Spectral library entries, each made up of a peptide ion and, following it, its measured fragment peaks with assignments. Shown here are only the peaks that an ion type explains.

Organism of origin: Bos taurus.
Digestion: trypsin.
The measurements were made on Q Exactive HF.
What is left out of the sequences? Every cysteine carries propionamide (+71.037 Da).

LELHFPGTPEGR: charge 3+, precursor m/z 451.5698
102.055   48 immonium E
110.072   69 immonium H
120.081   84 immonium F
175.119   61 y1+
215.139   35 a2+
229.622   67 y4++
232.140   34 y2+
243.133   24 b2+
251.150   43 LH internal
285.134   21 HF internal
348.175   19 y7-H2O++
357.180   12 y7++
361.184   27 y3+
380.195   18 ELH internal
398.217   19 LHF internal
458.238   100 y4+
493.276   16 b4+
640.342   43 b5+
695.342   25 y7-H2O+
713.366   28 y7+
Posterior probability: 98%